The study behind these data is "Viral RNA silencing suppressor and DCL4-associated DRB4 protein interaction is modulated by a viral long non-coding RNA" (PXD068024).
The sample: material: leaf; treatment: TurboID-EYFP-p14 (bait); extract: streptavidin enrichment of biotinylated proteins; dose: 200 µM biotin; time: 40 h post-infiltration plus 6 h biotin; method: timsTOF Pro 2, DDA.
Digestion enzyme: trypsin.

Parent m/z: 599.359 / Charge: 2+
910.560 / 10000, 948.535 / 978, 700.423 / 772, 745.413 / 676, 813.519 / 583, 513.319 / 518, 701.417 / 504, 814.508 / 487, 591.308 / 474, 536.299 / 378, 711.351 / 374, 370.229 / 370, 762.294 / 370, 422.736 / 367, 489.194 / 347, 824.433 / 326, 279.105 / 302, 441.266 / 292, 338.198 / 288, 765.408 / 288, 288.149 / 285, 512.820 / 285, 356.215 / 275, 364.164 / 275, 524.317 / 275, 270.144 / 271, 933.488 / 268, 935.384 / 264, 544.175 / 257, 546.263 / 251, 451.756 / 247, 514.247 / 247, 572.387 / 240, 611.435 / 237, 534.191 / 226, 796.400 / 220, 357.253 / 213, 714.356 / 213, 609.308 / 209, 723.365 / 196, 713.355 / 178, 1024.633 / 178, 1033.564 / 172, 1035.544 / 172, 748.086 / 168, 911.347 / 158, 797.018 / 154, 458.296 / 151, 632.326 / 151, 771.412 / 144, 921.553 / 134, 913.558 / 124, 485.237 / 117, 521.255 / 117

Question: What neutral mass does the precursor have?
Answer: 1196.703 Da, the result of (m/z minus 1.00728) times 2.

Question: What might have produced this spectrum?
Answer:
1. SSIPLEITPIK (0.99)

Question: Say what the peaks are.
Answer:
m/z 270.144: b3-H2O+
m/z 356.215: int(LEI)
m/z 357.253: y3+
m/z 441.266: y4-NH3+
m/z 458.296: y4+
m/z 700.423: y6+
m/z 910.560: y8+

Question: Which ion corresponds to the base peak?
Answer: That's y8+ at m/z 910.560, in other words the last 8 residues (PLEITPIK), charge 1+.